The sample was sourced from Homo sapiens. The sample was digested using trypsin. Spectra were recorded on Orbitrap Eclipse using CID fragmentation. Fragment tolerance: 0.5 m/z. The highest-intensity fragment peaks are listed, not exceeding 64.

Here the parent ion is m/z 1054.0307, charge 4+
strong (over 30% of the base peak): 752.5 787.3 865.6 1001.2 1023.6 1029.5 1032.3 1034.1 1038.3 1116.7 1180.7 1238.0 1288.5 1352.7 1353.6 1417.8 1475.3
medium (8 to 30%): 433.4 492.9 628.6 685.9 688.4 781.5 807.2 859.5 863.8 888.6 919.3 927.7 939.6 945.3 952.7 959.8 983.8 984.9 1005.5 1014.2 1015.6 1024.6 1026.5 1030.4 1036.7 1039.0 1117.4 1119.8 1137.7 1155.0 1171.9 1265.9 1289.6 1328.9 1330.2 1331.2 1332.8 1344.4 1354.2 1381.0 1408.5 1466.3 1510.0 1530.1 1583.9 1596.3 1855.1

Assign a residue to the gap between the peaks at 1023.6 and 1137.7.
The residue mass of asparagine (N) is 114.0, which matches the gap of 114.1.

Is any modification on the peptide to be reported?
Yes. On the peptide: a TMTpro tag on the N-terminus, oxidation on M3, a TMTpro tag on K27 and a TMTpro tag on K28.

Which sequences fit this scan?
* (+304.21)-QGM(+15.99)DLSANQDEETDQETFQLEIDRDTK(+304.21)K(+304.21): firm

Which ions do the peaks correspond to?
492.9	y3(2+) +TK(+304.21)K(+304.21)
628.6	y5(2+) +RD
807.2	y8(2+) +EID
863.8	y9(2+) +L
1001.2	y11(2+) +FQ
787.3	y14(3+) +QET
1238.0	y15(2+) +D
1288.5	y16(2+) +T
859.5	y16(3+)
1352.7	y17(2+) +E
945.3	y18(3+) +E
1026.5	y20(3+) +QD
1596.3	y21(2+) +N
1155.0	y24(3+) +LSA
752.5	b4
865.6	b5 +L
952.7	b6 +S
1023.6	b7 +A
1137.7	b8 +N
1265.9	b9 +Q
1381.0	b10 +D
1510.0	b11 +E
1855.1	b14 +ETD
1408.5	y18-H2O(2+)
1530.1	y20-H2O(2+)
1119.8	b8-H2O
919.3	b14-H2O(2+)
1024.6	b7 13C

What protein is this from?
Fascin (FSCN1, Q16658), residues 277 to 304.